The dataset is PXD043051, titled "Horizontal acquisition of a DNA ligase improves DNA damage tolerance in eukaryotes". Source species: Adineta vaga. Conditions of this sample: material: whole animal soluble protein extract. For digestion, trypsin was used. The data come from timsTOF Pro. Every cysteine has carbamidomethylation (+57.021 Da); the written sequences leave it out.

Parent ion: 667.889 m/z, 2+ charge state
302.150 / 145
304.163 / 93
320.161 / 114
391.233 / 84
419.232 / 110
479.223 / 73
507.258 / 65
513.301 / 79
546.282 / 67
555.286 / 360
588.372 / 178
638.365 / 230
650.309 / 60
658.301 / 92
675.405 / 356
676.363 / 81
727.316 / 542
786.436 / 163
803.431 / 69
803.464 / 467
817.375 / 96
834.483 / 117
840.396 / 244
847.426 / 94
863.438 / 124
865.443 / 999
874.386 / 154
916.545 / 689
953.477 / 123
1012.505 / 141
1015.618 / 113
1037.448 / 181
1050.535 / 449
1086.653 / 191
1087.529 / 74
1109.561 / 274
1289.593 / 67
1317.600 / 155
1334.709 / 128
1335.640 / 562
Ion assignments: 588.372 y6; 675.405 y7 +S; 803.464 y8 +Q; 916.545 y9 +L; 1015.618 y10 +V; 1086.653 y11 +A; 320.161 b3 +FTA; 419.232 b4 +V; 786.436 y8-17; 302.150 b3-18; 391.233 a4
Likeliest peptide: FTAVLQSGLSALK
Confidence in the match: 99%
Other possibilities: none
Modifications: none; Monoisotopic mass: 1333.7606 Da; Share of listed intensity explained: 31%; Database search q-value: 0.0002; Order taken from the database: F1-T2, G8-K13